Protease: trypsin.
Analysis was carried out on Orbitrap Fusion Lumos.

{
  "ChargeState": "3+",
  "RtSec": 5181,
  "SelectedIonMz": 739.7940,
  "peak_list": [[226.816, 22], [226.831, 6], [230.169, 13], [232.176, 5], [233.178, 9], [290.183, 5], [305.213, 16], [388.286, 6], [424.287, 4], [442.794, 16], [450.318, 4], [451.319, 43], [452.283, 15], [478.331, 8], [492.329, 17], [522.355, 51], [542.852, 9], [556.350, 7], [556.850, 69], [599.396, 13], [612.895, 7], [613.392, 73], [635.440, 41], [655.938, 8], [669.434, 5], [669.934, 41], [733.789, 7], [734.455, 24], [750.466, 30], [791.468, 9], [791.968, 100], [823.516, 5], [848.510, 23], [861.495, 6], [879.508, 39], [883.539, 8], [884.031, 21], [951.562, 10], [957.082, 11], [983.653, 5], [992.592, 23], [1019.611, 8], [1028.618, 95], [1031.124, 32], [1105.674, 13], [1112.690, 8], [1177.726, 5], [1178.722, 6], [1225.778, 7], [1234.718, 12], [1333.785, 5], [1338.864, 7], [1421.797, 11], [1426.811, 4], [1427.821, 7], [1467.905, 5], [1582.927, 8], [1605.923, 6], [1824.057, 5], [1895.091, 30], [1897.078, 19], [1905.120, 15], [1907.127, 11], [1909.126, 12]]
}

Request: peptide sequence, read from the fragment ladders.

The precursor ion at m/z 739.7940 carries charge 3+, so its neutral mass is 2216.360 Da.

y ions, from the C-terminus, starting at water plus a proton (19.018):
y1 451.319: +432.301 = K(+304.21)
y2 522.355: +71.036 = A
y3 635.440: +113.085 = L/I
y4 750.466: +115.026 = D
y5 879.508: +129.042 = E
y6 992.592: +113.084 = L/I
y7 1105.674: +113.082 = L/I
y8 1234.718: +129.044 = E
y9 1333.785: +99.067 = V
The last y ion falls 883.58 short of MH+, which corresponds to perhaps F + K(+304.21), after taking off the terminal +304.21 (order unknown)

Here is the b series, read from the N-terminus and starting from a proton (1.007):
b1 452.283: +451.276 = F with the terminal +304.21
b3 983.653: +531.370 = perhaps K(+304.21) + V (order unknown)
b4 1112.690: +129.037 = E
b5 1225.778: +113.088 = L/I
b6 1338.864: +113.086 = L/I
b7 1467.905: +129.041 = E
b8 1582.927: +115.022 = D
Between the last b ion and the whole peptide (MH+ - H2O): 616.43 = a gap, left open

Across the two ladders, b 452.283 to the complement of y 1333.785: 432.31 = K(+304.21)

The assignment is [TMTpro]-FK[TMTpro]VELIEDLAK[TMTpro], and calculation gives its mass as 2216.360 Da. Note that the steps do not separate L from I.

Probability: 0.99
Annotation: tag ion (305.21), a1 (424.29), b2 2+ (442.79), y1 (451.32), b1 (452.28), b3 2+ (492.33), y2 (522.36), b4 2+ (556.85), b5 2+ (613.39), y3 (635.44), b6 2+ (669.93), parent-H2O 3+ (733.79), b7 2+ (734.46), y4 (750.47), b8 2+ (791.97), b9 2+ (848.51), y5-H2O (861.50), y5 (879.51), y10 2+ (883.54), b10 2+ (884.03), b3 (983.65), y6 (992.59), y7 (1105.67), b4 (1112.69), b5 (1225.78), y8 (1234.72), y9 (1333.79), b6 (1338.86), b7 (1467.91), b8 (1582.93)